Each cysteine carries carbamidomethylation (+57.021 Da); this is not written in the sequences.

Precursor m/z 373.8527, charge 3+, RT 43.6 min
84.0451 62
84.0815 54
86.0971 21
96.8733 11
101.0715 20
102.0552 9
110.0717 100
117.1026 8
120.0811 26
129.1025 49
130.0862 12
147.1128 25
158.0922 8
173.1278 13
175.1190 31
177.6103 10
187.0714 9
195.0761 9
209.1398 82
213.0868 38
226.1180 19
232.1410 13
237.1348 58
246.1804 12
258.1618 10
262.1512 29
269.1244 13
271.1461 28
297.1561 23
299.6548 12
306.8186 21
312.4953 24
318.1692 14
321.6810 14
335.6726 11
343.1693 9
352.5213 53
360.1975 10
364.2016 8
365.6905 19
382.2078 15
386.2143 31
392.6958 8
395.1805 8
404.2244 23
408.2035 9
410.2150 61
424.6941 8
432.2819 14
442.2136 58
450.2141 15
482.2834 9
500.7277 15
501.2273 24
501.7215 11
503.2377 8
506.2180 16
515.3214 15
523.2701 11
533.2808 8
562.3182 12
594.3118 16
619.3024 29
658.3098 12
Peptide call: HVPQAHAGM[Oxidation]R
Confidence in the match: probable, 90%
Modifications: oxidation on M9; Elemental formula: C46H74N18O13S; Calculated monoisotopic mass: 1118.5403 Da; Intensity explained: 46%; Bond coverage: 5 of 9; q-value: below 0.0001
Fragment annotation: {"imm Q-NH3": 84.05, "imm Q": 101.07, "imm H": 110.07, "y1-NH3": 158.09, "y1": 175.12, "a2": 209.14, "b2": 237.13, "internal PQA": 297.16, "b6^2+": 335.67, "prec-CH4SO^3+": 352.52, "y4-CH4SO": 386.21, "y8-CH4SO^2+": 410.22, "y8^2+": 442.21, "y4": 450.21, "y5-CH4SO": 523.27, "b5": 533.28, "y6-CH4SO": 594.31, "y6": 658.31}

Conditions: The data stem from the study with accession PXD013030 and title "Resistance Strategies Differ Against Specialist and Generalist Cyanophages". Conditions of this sample: organism: Synechococcus; treatment: cyanophage infection. The sample was digested using trypsin. Acquisition: HCD on Q Exactive.